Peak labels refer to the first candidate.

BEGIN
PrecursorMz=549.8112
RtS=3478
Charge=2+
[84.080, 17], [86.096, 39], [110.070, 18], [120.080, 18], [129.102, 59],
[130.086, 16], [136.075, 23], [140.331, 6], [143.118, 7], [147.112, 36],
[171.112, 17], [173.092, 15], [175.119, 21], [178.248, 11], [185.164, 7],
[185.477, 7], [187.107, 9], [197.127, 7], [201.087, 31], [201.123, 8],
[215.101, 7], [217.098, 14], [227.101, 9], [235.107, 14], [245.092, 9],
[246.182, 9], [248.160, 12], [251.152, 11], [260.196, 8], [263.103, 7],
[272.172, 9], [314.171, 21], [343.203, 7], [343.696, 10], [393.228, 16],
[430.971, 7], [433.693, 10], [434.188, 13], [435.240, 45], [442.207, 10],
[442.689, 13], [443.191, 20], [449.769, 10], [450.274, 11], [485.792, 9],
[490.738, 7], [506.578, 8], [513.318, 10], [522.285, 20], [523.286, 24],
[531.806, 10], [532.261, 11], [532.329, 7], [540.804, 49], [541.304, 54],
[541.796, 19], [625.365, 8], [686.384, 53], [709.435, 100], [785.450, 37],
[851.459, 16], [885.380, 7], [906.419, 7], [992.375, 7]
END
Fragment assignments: 84.080 [imm K-NH3] | 86.096 [imm L/I] | 110.070 [imm H] | 129.102 [y1-H2O] | 130.086 [y1-NH3] | 147.112 [y1] | 173.092 [a2] | 201.087 [b2] | 248.160 [y2] | 314.171 [b3] | 343.696 [y6++] | 393.228 [y7++] | 449.769 [y8++] | 450.274 [y8++ 13C] | 540.804 [p-H2O++] | 541.304 [p-H2O++ 13C] | 686.384 [y6] | 785.450 [y7] | 851.459 [b8]
Matches:
#1 EAIVHSLTTK (almost certain)
Formula: C48H83N13O16
Calculated mass: 1097.6081 Da
Precursor error: -0.2 ppm
Bonds covered: 5 of 9
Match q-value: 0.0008
Observed mass: 1097.608 Da

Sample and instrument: Recorded for this sample: organism: Saccharomyces cerevisiae. enzyme=trypsin. Tandem mass spectra were obtained by HCD.